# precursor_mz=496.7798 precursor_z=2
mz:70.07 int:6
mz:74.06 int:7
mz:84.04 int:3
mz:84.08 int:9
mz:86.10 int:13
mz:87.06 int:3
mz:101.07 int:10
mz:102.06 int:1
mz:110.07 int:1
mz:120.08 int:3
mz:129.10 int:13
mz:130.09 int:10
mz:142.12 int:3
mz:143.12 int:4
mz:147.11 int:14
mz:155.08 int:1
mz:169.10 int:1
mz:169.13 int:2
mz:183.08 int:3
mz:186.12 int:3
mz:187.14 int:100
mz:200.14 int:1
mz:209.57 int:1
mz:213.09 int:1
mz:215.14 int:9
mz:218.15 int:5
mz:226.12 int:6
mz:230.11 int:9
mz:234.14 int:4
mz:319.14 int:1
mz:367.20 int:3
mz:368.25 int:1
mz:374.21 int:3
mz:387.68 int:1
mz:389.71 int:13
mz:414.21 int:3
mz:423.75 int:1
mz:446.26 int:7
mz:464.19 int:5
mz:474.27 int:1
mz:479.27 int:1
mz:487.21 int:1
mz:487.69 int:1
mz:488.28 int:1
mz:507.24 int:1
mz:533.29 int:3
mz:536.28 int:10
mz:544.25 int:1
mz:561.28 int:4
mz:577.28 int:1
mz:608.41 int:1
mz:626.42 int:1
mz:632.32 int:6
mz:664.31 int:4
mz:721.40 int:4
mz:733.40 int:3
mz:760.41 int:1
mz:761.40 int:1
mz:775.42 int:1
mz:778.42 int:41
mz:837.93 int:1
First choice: TIGK(+57.02)GNFAK
Conf.: 0.90
Modifications: carbamidomethylation on K4; Matched intensity: 71%; Bonds covered: 7 of 8; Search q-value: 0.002; Measured neutral mass: 991.545 Da; Order not fixed by the main ion series: N6-F7
What each peak is: 74.06 = a1+, 84.08 = imm. K-NH3, 86.10 = imm. L/I, 87.06 = imm. N, 120.08 = imm. F, 129.10 = y1-H2O+, 130.09 = y1-NH3+, 147.11 = y1+, 187.14 = a2+, 200.14 = y2-H2O+, 215.14 = b2+, 218.15 = y2+, 319.14 = int GNF, 389.71 = y7++, 414.21 = int GK(+57.02)GN, 446.26 = y8++, 479.27 = y4+, 536.28 = y5+, 721.40 = y6+, 761.40 = y7-NH3+, 775.42 = b7+, 778.42 = y7+

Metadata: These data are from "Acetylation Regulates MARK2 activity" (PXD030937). Sampled organism(s): Homo sapiens. The sample: strain: 293A; material: immunopurified MARK2 gel band from transfected cells; genotype: MARK2-K82R (kinase inactive) overexpression. Digested with trypsin. The instrument in this experiment was Q Exactive HF; ions were fragmented by HCD.